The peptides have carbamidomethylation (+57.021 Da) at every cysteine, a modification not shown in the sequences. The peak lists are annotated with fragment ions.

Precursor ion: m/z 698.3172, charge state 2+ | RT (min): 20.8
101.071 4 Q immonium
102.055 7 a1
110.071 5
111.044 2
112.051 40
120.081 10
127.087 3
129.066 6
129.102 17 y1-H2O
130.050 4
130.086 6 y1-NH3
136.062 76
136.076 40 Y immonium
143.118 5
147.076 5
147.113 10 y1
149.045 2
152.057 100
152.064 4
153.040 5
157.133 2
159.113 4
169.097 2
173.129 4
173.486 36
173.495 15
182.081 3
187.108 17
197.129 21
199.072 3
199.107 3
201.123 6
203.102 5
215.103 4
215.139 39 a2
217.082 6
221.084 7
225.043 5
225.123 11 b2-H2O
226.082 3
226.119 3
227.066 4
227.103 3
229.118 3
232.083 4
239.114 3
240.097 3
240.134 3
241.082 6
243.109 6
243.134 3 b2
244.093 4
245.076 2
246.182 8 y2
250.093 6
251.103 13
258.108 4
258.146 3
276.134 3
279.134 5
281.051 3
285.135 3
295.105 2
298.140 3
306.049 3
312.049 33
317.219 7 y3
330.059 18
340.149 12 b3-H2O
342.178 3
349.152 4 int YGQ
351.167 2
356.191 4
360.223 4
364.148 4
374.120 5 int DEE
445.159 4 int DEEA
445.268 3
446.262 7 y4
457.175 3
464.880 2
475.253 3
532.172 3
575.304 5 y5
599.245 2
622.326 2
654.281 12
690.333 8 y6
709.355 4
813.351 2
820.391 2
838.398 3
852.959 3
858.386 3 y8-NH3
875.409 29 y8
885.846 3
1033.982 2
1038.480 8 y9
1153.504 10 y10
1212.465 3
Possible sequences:
#1 EIDYGQDEEAVK: 99%
Modified residues: none
Calculated monoisotopic mass: 1394.6202 Da
Mass error: -0.2 ppm
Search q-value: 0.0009
Source protein: Poly [ADP-ribose] polymerase 1 (PARP1, P09874)
Species: Homo sapiens
Peptide ends: one end was not made by the enzyme
Residues the ladder does not order: E1-I2, G5-Q6

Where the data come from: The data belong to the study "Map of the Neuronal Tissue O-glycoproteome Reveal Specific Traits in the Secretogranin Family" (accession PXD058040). The biological material was derived from Homo sapiens. Experimental condition: strain: SH-SY5Y; material: conditioned culture medium (secretome); genotype: wild type; medium: serum-free RPMI. The digestion used trypsin. Instrument and fragmentation method: Orbitrap Fusion, HCD.